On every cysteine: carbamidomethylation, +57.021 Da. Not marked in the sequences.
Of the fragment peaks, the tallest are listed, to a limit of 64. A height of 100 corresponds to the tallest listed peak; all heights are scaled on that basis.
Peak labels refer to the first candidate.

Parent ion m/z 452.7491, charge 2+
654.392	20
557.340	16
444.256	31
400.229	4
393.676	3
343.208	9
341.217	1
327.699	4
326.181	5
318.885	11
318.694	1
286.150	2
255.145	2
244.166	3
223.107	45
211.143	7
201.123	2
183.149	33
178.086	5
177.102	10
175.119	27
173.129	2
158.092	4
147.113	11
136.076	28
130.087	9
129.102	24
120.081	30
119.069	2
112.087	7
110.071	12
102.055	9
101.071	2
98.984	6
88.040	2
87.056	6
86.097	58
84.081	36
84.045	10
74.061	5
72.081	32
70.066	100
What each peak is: [(175.119, "y1 +R"), (343.208, "y3 +PA"), (444.256, "y4 +T"), (557.340, "y5 +I"), (654.392, "y6 +P"), (327.699, "y6^2+"), (158.092, "y1-NH3"), (326.181, "y3-NH3"), (318.694, "y6-H2O^2+"), (400.229, "y7-H2O^2+"), (223.107, "a2"), (183.149, "int. PI-CO"), (211.143, "int. PI"), (70.066, "immonium P"), (74.061, "immonium T"), (86.097, "immonium L/I"), (112.087, "immonium R-NH3"), (136.076, "immonium Y")]
Candidates, best first:
  SYPITPAR [high]
Modified residues: none
Explained intensity: 63%
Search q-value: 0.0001
Neutral mass: 903.484 Da
Order not shown by the fragments: S1-Y2, P6-A7

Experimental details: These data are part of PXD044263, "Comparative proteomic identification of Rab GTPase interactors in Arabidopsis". This one is from Arabidopsis thaliana. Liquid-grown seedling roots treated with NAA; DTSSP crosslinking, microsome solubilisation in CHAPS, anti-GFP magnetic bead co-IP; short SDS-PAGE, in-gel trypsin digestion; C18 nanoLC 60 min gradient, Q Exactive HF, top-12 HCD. The sample: strain: Col-0; material: roots; treatment: naphthyl acetic acid; dose: 5 µM; time: 3 days after treatment (17 days growth); medium: 0.3x Murashige and Skoog, 1% sucrose, liquid; extract: anti-GFP co-immunoprecipitation of crosslinked microsomes. For digestion, trypsin was used.